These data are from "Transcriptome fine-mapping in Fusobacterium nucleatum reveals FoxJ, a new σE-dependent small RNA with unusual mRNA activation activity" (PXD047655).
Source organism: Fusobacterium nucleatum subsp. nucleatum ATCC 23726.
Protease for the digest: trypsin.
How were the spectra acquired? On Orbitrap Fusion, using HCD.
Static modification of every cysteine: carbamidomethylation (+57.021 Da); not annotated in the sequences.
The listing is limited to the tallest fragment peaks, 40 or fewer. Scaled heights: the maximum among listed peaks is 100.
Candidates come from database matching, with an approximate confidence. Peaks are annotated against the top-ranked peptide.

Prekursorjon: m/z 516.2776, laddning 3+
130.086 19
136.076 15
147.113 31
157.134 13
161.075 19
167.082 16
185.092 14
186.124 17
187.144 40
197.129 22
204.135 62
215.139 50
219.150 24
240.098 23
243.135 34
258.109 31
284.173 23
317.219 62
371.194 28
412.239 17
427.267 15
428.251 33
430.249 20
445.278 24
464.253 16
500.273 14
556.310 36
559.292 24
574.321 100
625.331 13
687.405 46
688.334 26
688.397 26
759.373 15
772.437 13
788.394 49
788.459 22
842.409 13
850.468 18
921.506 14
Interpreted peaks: 147.113 y1 +K, 204.135 y2 +G, 317.219 y3 +L, 445.278 y4 +Q, 574.321 y5 +E, 687.405 y6 +I, 788.459 y7 +T, 430.249 b4, 559.292 b5 +E, 688.334 b6 +E, 759.373 b7 +A, 130.086 y1-NH3, 186.124 y2-H2O, 427.267 y4-H2O, 428.251 y4-NH3, 556.310 y5-H2O, 412.239 b4-H2O, 842.409 b8-H2O, 161.075 a2, 187.144 internal TI-CO, 197.129 internal TI-H2O, 215.139 internal TI, 240.098 internal EQ-H2O, 243.135 internal LE, 258.109 internal EQ, 371.194 internal IEQ, 500.273 internal KLEE
Sequences that fit:
1. GMKLEEATIEQLGK - near certain
Modifications: none | Formula: C66H115N17O23S | Precursor mass error: +2.4 ppm | Intensity explained: 77% | Bond coverage: 10 of 13 | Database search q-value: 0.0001 | Source protein: Chaperonin GroEL (groEL, Q8R5X7) | Organism: Fusobacterium nucleatum | Precursor neutral mass: 1545.811 Da | Order taken from the database: G1-L4